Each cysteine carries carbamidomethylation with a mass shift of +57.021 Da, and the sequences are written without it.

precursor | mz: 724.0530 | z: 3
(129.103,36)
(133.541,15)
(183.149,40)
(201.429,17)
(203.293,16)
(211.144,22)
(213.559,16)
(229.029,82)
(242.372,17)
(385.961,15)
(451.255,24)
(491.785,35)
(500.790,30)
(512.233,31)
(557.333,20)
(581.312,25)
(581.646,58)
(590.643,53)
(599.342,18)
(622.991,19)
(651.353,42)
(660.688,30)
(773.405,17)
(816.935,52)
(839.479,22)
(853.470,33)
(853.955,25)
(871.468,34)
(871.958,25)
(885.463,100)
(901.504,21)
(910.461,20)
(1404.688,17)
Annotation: {"451.255": "b8^2", "491.785": "b9-H2O^2", "500.790": "b9^2", "557.333": "b10^2", "773.405": "b7", "816.935": "b15^2", "885.463": "b16^2", "901.504": "b8", "910.461": "y9"}
Possible peptides:
* KCRSAGIKVIM(ox)VTGDHPITA 0.90
Modifications: oxidation on M11
Chemical formula: C92H160N28O28S2
Error: -1.2 ppm
Cleavages seen: 7 of 19
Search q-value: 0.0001
Precursor neutral mass: 2169.137 Da

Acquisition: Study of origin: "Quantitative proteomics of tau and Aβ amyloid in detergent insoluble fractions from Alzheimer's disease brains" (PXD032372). The analysed material came from Homo sapiens. Sample conditions: material: frontal cortex; clinical group: Alzheimer's disease. The protease used was Lys-N. Instrument and fragmentation method: Orbitrap Eclipse, HCD.